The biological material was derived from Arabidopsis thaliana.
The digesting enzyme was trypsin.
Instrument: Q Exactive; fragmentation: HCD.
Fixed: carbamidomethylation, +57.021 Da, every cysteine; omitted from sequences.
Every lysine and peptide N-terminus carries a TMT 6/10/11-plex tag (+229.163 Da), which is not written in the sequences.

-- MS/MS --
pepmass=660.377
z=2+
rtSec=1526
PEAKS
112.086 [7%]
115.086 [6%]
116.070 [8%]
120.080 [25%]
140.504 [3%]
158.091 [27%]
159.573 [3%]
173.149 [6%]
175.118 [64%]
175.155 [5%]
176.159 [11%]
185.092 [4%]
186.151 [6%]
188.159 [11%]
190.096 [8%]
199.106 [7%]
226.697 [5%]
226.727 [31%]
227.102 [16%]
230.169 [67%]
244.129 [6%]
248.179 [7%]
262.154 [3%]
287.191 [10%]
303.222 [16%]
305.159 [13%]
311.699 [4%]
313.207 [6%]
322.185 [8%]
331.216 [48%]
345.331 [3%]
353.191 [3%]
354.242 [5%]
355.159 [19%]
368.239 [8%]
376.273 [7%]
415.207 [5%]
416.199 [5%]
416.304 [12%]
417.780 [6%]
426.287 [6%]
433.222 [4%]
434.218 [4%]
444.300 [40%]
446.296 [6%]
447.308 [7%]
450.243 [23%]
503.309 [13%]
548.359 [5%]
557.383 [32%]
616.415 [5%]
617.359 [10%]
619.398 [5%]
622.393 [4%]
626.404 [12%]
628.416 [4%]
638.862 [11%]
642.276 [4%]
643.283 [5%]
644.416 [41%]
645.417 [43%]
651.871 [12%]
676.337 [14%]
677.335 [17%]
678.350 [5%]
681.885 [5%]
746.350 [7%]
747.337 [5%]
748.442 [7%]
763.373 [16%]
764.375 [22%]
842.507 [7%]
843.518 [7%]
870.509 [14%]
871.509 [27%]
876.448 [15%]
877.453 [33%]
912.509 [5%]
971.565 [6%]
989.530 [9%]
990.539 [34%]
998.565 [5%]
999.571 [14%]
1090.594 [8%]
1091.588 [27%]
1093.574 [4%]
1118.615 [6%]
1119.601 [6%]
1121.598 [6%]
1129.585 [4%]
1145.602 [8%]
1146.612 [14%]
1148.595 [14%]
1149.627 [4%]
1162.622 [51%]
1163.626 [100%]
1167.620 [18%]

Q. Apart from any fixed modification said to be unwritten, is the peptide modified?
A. No reportable modification.

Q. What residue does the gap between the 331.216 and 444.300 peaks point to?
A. The two peaks differ by 113.084; this matches leucine or isoleucine (L/I), residue mass 113.084.

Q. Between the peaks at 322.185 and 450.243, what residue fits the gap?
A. It works out to 128.058, which fits glutamine (Q) (residue mass 128.059).

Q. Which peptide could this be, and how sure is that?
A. TILSPEQFR
Est. probability: 0.99
Not ruled out: none

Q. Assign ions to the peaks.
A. {"112.09": "immonium R-NH3", "120.08": "immonium F", "158.09": "y1-NH3", "175.12": "y1", "230.17": "cleaved tag", "303.22": "a1", "305.16": "y2-NH3", "322.19": "y2", "331.22": "b1", "355.16": "int. PEQ", "416.30": "a2", "426.29": "b2-H2O", "433.22": "y3-NH3", "444.30": "b2", "450.24": "y3", "557.38": "b3", "616.42": "a4", "626.40": "b4-H2O", "644.42": "b4", "676.34": "y5", "746.35": "y6-NH3", "763.37": "y6", "842.51": "a6", "870.51": "b6", "876.45": "y7", "989.53": "y8", "998.57": "b7"}

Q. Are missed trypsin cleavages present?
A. No missed cleavages.

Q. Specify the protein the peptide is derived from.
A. Peptide-methionine (R)-S-oxide reductase (C24_LOCUS18794, A0A5S9XUL7), residues 82 to 90 (other genes whose proteins hold it: 1).

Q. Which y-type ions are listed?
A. y1, y2, y3, y5, y6, y7 and y8.

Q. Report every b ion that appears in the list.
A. b1, b2, b3, b4, b6 and b7.